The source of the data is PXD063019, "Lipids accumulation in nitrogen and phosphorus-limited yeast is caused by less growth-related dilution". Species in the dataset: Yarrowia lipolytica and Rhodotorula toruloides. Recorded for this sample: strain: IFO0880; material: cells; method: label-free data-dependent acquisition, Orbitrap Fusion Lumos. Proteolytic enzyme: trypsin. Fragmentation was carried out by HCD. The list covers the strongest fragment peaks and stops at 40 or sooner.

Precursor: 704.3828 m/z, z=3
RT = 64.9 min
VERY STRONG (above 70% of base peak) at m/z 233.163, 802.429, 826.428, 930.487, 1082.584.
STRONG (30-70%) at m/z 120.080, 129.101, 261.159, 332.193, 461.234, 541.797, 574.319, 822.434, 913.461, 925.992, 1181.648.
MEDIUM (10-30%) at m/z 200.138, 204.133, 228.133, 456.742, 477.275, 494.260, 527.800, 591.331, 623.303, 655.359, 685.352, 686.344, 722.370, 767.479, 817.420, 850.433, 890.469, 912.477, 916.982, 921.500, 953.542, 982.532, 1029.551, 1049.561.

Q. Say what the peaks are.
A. immonium F at 120.080; y1-H2O at 129.101; internal AK at 200.138; y2 at 204.133; internal VQ at 228.133; a2 at 233.163; b2 at 261.159; b3 at 332.193; y8-H2O++ at 456.742; y4 at 461.234; b9++ at 477.275; internal PPIGE at 494.260; b10++ at 541.797; y5 at 574.319; b11++ at 591.331; internal PPIGEE at 623.303; b12++ at 655.359; y6-H2O at 685.352; b7 at 767.479; y7 at 802.429; y15-H2O++ at 817.420; y15++ at 826.428; b16++ at 890.469; y8-H2O at 912.477; y8-NH3 at 913.461; y17-H2O++ at 916.982; y17++ at 925.992; y8 at 930.487; b9 at 953.542; y18++ at 982.532; y9 at 1029.551; b10 at 1082.584; b11 at 1181.648

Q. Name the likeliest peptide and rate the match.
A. FLAKPPIGEEVQVEIEQGK 99%

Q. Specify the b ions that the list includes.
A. b2, b3, b7, b9, b10, b11, b12 and b16.

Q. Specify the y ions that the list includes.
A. y2, y4, y5, y7, y8, y9, y15, y17 and y18.

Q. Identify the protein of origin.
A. Pyruvate carboxylase (RHTO0S_04e00980g, A0A061ANB3, Rhodotorula toruloides), residues 1048 to 1066; it is shared, with other genes numbering 2.